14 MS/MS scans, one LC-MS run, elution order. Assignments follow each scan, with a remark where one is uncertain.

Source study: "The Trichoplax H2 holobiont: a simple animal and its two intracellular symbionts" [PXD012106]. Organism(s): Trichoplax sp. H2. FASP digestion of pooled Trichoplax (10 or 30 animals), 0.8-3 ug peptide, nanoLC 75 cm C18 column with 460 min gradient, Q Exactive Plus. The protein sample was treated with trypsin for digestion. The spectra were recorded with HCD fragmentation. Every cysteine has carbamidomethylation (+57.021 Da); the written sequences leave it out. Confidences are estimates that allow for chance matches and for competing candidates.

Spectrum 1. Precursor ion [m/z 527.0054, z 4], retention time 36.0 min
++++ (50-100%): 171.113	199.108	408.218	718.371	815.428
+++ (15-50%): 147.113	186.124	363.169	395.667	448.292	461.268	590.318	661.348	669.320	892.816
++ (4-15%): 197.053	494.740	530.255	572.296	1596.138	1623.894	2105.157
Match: TPSTTGSEGGKDATPGAEEGKK
P(correct): 0.90
Molecular formula: C85H141N25O37 | Error: +0.2 ppm | Cleavages seen: 7 of 21 | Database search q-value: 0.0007
Identified fragments: y1 = 147.11, a2 = 171.11, int. GK = 186.12, b2 = 199.11, y8^2+ = 408.22, y4 = 461.27, y5-H2O = 572.30, y5 = 590.32, y6 = 661.35, y7 = 718.37, y8 = 815.43

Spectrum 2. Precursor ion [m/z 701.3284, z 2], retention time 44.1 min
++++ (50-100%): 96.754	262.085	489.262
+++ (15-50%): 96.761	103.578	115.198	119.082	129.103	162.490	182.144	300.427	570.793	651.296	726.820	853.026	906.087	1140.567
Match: TCTCVYKPSSAK
P(correct): 0.60
Identified fragments: y1-H2O = 129.10, b2 = 262.09, y5 = 489.26, y10^2+ = 570.79, y10 = 1140.57

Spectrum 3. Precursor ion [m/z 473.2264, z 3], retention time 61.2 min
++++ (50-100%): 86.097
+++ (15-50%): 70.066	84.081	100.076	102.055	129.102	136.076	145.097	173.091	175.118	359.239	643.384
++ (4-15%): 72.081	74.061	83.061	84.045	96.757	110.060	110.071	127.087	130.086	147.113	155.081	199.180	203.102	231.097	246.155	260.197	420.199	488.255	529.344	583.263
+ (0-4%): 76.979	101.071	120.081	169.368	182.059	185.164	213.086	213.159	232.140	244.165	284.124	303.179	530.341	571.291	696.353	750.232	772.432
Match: HAGPGYLSM(ox)ANAGR
P(correct): 0.99
Molecular formula: C59H92N20O19S | Error: +0.4 ppm | Cleavages seen: 7 of 13 | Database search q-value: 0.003
Identified fragments: immonium P = 70.07, immonium L/I = 86.10, immonium H = 110.07, immonium Y = 136.08, y1 = 175.12, y2 = 232.14, y3 = 303.18, b5 = 420.20, y5 = 488.26, y6-CH4SO = 571.29, b6 = 583.26, b7 = 696.35
Probably co-isolated: ATENGIIAR (2+), giving b2 = 173.09, y2 = 246.16, y3 = 359.24, y5 = 529.34, y6 = 643.38, y7 = 772.43

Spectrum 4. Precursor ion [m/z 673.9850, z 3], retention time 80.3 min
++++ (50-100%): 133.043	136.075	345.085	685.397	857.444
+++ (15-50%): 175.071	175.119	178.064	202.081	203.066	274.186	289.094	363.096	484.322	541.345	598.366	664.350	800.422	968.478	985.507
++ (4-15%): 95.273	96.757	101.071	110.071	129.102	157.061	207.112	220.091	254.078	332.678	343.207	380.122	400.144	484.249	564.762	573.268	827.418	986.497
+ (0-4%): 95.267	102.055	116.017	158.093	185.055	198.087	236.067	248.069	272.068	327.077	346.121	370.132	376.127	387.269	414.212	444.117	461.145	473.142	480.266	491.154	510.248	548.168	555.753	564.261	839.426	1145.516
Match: YADDKTLQEEYPSHPAR
P(correct): 0.90
Molecular formula: C88H130N24O31 | Error: -0.1 ppm | Cleavages seen: 5 of 16 | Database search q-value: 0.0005
Identified fragments: immonium Q = 101.07, immonium E = 102.06, immonium H = 110.07, immonium Y = 136.08, y1-NH3 = 158.09, y1 = 175.12, a2 = 207.11, y6^2+ = 332.68, y3 = 343.21, y7^2+ = 414.21, y4 = 480.27, y6 = 664.35, y7 = 827.42
Probably co-isolated: DSCQGDSGGPLVR (2+), giving b2 = 203.07, y2 = 274.19, b3 = 363.10, y3 = 387.27, y4 = 484.32, b4 = 491.15, y5 = 541.35, y6 = 598.37, y7 = 685.40, y8 = 800.42, y9 = 857.44, y10 = 985.51

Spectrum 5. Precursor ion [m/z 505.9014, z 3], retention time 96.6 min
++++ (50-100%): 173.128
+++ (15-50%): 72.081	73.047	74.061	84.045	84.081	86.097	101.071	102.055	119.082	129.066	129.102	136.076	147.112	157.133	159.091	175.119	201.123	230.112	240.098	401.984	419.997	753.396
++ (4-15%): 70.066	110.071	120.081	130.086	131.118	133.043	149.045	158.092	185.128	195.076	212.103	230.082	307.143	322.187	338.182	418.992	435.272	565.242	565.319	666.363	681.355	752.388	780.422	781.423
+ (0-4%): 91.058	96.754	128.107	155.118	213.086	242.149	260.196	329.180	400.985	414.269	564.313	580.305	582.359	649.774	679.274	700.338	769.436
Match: TVWAEHLNEECK
P(correct): 0.90
Molecular formula: C65H98N18O22S | Error: -0.0 ppm | Cleavages seen: 5 of 11 | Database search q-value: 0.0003
Identified fragments: immonium V = 72.08, y1^2+ = 74.06, immonium E-H2O = 84.05, immonium K-NH3 = 84.08, immonium L/I = 86.10, immonium E = 102.06, immonium H = 110.07, y1-H2O = 129.10, y1-NH3 = 130.09, immonium C(cam) = 133.04, y1 = 147.11, immonium W = 159.09, a2 = 173.13, b2 = 201.12, y2 = 307.14, y9^2+ = 565.24, y10-NH3^2+ = 649.77, y5 = 679.27
Probably co-isolated: TQVTIEYR (2+), giving y1 = 175.12, b2 = 230.11, b3 = 329.18, y2 = 338.18, y4 = 580.31, y5 = 681.36, y6 = 780.42

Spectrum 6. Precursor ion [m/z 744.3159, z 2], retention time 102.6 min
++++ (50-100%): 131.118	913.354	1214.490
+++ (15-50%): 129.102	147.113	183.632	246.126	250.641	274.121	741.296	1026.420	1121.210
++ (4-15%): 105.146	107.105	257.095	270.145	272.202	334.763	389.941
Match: LCSTLGDENCYR
P(correct): 0.90
Molecular formula: C59H94N18O23S2 | Error: -0.5 ppm | Cleavages seen: 4 of 11 | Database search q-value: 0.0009
Identified fragments: a2 = 246.13, b2 = 274.12, y5 = 741.30, y7 = 913.35, y8 = 1026.42, y10 = 1214.49

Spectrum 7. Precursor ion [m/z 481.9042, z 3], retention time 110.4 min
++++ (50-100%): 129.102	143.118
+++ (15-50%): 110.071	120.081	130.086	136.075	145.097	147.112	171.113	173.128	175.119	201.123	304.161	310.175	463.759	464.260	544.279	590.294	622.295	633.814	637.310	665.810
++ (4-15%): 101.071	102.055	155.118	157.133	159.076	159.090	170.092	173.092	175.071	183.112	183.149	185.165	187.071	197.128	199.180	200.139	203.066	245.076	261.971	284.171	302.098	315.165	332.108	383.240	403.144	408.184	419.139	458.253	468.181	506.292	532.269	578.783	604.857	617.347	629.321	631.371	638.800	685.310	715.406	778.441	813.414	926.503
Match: LSSDEVKDM(ox)IYK
P(correct): 0.99
Molecular formula: C62H102N14O23S | Error: -3.8 ppm | Cleavages seen: 6 of 11 | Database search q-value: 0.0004
Identified fragments: immonium E = 102.06, y1-H2O = 129.10, y1-NH3 = 130.09, immonium Y = 136.08, y1 = 147.11, a2 = 173.13, b2-H2O = 183.11, b2 = 201.12, y2 = 310.18, int. SDE = 332.11, int. SSDE = 419.14, y4-CH4SO = 506.29, y9^2+ = 578.78, y10-CH4SO^2+ = 590.29, y10^2+ = 622.30, y11-CH4SO^2+ = 633.81, y11^2+ = 665.81, y6 = 813.41

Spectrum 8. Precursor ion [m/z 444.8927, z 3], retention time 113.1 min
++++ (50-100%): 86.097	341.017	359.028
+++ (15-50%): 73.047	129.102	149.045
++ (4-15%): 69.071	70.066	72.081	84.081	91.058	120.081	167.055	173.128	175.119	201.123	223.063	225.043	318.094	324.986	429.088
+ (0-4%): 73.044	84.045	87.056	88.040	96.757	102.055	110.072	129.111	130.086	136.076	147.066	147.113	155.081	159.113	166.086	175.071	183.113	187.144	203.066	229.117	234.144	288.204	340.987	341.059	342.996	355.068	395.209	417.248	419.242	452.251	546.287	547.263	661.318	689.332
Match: ISDDIKDEIER
P(correct): 0.99
Molecular formula: C55H93N15O23 | Error: -0.5 ppm | Cleavages seen: 6 of 10 | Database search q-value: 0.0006
Identified fragments: immonium E-H2O = 84.05, immonium K-NH3 = 84.08, immonium L/I = 86.10, immonium D = 88.04, immonium E = 102.06, a2 = 173.13, y1 = 175.12, b2-H2O = 183.11, b2 = 201.12, int. SDD = 318.09, y6^2+ = 395.21, y3 = 417.25, y4 = 546.29, y5 = 661.32

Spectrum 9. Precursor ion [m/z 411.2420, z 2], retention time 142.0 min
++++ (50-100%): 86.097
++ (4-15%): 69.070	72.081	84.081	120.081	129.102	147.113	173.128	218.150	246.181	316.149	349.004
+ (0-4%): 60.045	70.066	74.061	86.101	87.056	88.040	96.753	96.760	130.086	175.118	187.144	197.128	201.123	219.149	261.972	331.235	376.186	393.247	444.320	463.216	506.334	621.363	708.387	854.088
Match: ISDLFVK
P(correct): 0.99
Molecular formula: C39H64N8O11 | Error: -0.0 ppm | Cleavages seen: 6 of 6 | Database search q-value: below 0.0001
Identified fragments: immonium S = 60.05, immonium V = 72.08, immonium K-NH3 = 84.08, immonium L/I = 86.10, immonium D = 88.04, immonium F = 120.08, y1-H2O = 129.10, y1-NH3 = 130.09, y1 = 147.11, a2 = 173.13, b2 = 201.12, y2 = 246.18, b3 = 316.15, int. DLF = 376.19, y3 = 393.25, int. SDLF = 463.22, y4 = 506.33, y5 = 621.36, y6 = 708.39

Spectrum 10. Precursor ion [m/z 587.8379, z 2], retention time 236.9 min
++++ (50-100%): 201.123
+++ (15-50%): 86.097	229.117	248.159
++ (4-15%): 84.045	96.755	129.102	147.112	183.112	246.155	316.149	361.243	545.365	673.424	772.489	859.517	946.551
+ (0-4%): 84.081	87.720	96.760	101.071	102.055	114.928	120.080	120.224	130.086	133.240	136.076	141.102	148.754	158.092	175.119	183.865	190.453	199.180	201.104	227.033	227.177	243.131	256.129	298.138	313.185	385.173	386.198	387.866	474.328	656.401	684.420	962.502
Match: DLSSVQALITK
P(correct): 0.99
Molecular formula: C51H91N13O18 | Error: +0.6 ppm | Cleavages seen: 9 of 10 | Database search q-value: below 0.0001
Identified fragments: immonium Q-NH3 = 84.05, immonium K-NH3 = 84.08, immonium L/I = 86.10, immonium Q = 101.07, y1-H2O = 129.10, y1-NH3 = 130.09, y1 = 147.11, a2 = 201.12, b2 = 229.12, y2 = 248.16, b3-H2O = 298.14, int. QAL = 313.19, b3 = 316.15, y3 = 361.24, b4-H2O = 385.17, y4 = 474.33, y5 = 545.37, y6-NH3 = 656.40, y6 = 673.42, y7 = 772.49, y8 = 859.52, y9 = 946.55

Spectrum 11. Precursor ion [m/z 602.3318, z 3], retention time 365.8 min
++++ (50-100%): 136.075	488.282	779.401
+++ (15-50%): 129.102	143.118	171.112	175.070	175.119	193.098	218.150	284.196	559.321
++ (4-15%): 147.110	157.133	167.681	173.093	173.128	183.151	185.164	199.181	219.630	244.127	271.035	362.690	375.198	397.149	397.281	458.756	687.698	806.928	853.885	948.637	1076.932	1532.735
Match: VALITAATDGIGYAIAER
P(correct): 0.90
Molecular formula: C80H133N21O26 | Error: +0.3 ppm | Cleavages seen: 8 of 17 | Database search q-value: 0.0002
Identified fragments: immonium Y = 136.08, a2 = 143.12, b2 = 171.11, int. TA = 173.09, y1 = 175.12, int. TAA = 244.13, b3 = 284.20, y3 = 375.20, b4 = 397.28, y4 = 488.28, y5 = 559.32, y7 = 779.40

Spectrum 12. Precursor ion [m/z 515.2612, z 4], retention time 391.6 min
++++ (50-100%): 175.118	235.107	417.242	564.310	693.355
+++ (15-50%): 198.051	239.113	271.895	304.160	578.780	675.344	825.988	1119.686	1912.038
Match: DFKEKDFEQVVEFIER
P(correct): 0.90
Molecular formula: C94H140N22O30 | Error: +2.5 ppm | Cleavages seen: 5 of 15 | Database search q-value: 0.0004
Identified fragments: y1 = 175.12, a2 = 235.11, y2 = 304.16, y3 = 417.24, y4 = 564.31, y5-H2O = 675.34, y5 = 693.36

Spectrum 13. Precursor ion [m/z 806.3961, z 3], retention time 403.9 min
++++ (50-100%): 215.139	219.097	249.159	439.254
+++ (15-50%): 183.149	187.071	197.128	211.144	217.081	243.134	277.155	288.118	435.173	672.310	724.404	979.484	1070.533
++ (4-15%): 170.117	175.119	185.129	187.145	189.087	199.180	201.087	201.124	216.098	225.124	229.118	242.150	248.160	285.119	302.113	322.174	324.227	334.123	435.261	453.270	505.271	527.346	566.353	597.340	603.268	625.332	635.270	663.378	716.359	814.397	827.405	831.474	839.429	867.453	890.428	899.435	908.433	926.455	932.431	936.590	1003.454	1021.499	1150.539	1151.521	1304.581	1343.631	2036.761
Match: EIPLLDWVDSVSGDKNTITDAE
P(correct): 0.90
Molecular formula: C105H165N25O40 | Error: +0.8 ppm | Cleavages seen: 8 of 21 | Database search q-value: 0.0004
Identified fragments: y2-H2O = 201.09, a2 = 215.14, y2 = 219.10, b2-H2O = 225.12, b2 = 243.13, int. TDA = 288.12, b3-H2O = 322.17, int. IPL = 324.23, y3 = 334.12, y4 = 435.17, b4-H2O = 435.26, int. PLLD = 439.25, b4 = 453.27, b5 = 566.35, int. PLLDW = 625.33, b6-H2O = 663.38, int. PLLDWV = 724.40, b7 = 867.45, b17-H2O^2+ = 926.46, y11 = 1150.54

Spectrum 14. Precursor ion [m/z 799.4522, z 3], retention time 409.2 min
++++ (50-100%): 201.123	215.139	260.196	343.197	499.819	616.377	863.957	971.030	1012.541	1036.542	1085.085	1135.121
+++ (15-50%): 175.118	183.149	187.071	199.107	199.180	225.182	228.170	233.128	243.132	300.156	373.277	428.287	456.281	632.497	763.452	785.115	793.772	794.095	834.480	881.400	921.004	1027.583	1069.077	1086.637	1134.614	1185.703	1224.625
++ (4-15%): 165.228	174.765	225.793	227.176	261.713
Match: KVDITINEIEQDLRDGLALIK
P(correct): 0.90
Molecular formula: C105H182N28O35 | Error: +1.1 ppm | Cleavages seen: 8 of 20 | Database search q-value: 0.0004
Identified fragments: int. LI-CO = 199.18, int. IT = 215.14, int. LI = 227.18, b2 = 228.17, int. EI = 243.13, y2 = 260.20, b3 = 343.20, y3 = 373.28, a4 = 428.29, b4 = 456.28, y9^2+ = 499.82, precursor-NH3^3+ = 793.77, y15^2+ = 863.96, y17^2+ = 971.03, b18^2+ = 1012.54, y18^2+ = 1027.58, b19^2+ = 1069.08, y19^2+ = 1085.09, y20^2+ = 1134.61, y20^2+ iso1 = 1135.12